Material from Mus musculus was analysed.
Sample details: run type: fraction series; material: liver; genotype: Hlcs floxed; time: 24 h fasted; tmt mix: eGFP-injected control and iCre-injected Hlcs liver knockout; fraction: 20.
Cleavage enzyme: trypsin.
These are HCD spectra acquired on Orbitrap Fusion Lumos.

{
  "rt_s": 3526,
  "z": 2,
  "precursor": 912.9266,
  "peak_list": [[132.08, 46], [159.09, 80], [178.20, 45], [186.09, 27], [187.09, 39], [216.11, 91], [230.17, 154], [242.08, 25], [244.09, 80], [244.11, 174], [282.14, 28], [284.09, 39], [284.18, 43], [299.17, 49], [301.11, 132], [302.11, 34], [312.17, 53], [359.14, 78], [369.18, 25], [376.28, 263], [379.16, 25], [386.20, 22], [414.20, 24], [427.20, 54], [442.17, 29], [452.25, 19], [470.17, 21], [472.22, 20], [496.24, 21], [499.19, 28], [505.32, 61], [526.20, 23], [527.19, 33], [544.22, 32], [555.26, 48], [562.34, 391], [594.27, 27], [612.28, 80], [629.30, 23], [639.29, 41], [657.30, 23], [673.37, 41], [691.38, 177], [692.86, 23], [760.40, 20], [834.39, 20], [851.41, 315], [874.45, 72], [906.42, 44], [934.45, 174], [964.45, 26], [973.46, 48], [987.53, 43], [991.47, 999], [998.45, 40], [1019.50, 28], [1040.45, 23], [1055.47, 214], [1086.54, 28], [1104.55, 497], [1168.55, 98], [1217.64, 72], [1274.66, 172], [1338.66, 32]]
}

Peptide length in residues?
The peptide is 14 residues long.

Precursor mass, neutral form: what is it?
Mass (neutral) 1823.839 Da, computed as (m/z − 1.00728) × 2.

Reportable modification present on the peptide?
Reportable modification: yes; oxidation on M9, carbamidomethylation on C10 and a TMT 6/10/11-plex tag on K14.

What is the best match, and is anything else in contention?
GWDQGLLGM(ox)C(cam)EGEK(tmt) - 99%

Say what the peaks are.
159.09 (Imm-W), 216.11 (a2), 230.17 (intact tag), 244.11 (b2), 299.17 (int(QGL)), 301.11 (int(DQG)), 359.14 (b3), 376.28 (y1), 414.20 (int(DQGL)), 470.17 (b4-NH3), 505.32 (y2), 526.20 (b5-H2O), 527.19 (b5-NH3), 544.22 (b5), 562.34 (y3), 629.30 (a6), 639.29 (b6-H2O), 657.30 (b6), 673.37 (y4-H2O), 691.38 (y4), 834.39 (y5-NH3), 851.41 (y5), 934.45 (y6-CH4SO), 991.47 (y7-CH4SO), 998.45 (y6), 1055.47 (y7), 1104.55 (y8-CH4SO), 1168.55 (y8), 1217.64 (y9-CH4SO), 1274.66 (y10-CH4SO), 1338.66 (y10)

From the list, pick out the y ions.
y1, y2, y3, y4, y5, y6, y7, y8 and y10.

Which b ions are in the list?
b2, b3, b5 and b6.

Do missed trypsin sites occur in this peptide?
No, none.